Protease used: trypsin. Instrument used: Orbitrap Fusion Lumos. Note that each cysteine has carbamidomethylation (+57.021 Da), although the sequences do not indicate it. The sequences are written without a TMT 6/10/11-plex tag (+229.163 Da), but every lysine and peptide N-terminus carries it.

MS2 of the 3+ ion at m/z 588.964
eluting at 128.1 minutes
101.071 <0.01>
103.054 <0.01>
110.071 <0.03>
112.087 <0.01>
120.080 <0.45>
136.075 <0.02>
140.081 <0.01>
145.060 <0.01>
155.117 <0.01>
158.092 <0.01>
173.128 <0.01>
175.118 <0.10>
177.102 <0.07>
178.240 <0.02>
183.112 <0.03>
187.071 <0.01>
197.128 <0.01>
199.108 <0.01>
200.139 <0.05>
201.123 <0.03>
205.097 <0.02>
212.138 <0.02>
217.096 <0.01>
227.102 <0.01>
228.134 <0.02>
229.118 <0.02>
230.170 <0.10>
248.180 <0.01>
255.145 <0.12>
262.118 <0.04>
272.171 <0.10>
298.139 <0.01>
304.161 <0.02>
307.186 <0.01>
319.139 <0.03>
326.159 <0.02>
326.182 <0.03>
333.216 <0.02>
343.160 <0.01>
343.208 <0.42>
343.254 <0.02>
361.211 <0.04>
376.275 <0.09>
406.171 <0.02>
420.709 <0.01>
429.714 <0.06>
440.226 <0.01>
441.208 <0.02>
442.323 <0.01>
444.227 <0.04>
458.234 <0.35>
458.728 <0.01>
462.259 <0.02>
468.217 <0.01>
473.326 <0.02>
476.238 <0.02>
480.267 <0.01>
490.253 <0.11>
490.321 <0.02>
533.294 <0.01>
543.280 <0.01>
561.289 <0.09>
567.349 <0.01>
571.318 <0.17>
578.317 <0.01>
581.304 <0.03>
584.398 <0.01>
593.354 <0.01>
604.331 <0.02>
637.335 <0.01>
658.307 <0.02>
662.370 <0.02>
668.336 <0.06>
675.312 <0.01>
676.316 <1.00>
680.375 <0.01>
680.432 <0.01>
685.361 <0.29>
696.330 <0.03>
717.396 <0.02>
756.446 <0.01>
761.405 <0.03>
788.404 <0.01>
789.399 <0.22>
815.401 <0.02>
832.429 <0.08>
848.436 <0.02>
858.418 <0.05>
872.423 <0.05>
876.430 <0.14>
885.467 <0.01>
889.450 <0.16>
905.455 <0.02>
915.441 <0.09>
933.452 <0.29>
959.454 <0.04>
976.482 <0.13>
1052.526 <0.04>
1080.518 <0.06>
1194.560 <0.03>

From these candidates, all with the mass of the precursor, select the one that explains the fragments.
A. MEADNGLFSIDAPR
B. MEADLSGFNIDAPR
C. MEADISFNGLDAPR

B, peptide MEADLSGFNIDAPR. b and y ions matched to peaks: 10 for A, 18 for B and 14 for C.

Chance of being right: 0.99
Annotated peaks: 175.118 y1, 272.171 y2, 343.208 y3, 458.234 y4, 571.318 y5, 685.361 y6, 832.429 y7, 889.450 y8, 976.482 y9, 361.211 b1, 490.253 b2, 561.289 b3, 676.316 b4, 789.399 b5, 876.430 b6, 933.452 b7, 1080.518 b8, 1194.560 b9, 158.092 y1-NH3, 255.145 y2-NH3, 326.182 y3-NH3, 440.226 y4-H2O, 441.208 y4-NH3, 668.336 y6-NH3, 815.401 y7-NH3, 872.423 y8-NH3, 959.454 y9-NH3, 543.280 b3-H2O, 658.307 b4-H2O, 858.418 b6-H2O, 915.441 b7-H2O, 333.216 a1, 462.259 a2, 533.294 a3, 761.405 a5, 848.436 a6, 905.455 a7, 1052.526 a8, 145.060 SG internal, 173.128 LS-CO internal, 177.102 GF-CO internal, 183.112 LS-H2O internal, 187.071 AD internal, 200.139 NI-CO internal, 201.123 LS internal, 205.097 GF internal, 228.134 NI internal, 229.118 DL internal, 262.118 FN internal, 319.139 GFN internal, 343.160 NID internal, 406.171 SGFN internal, 112.087 immonium R-NH3, 120.080 immonium F, 230.170 cleaved tag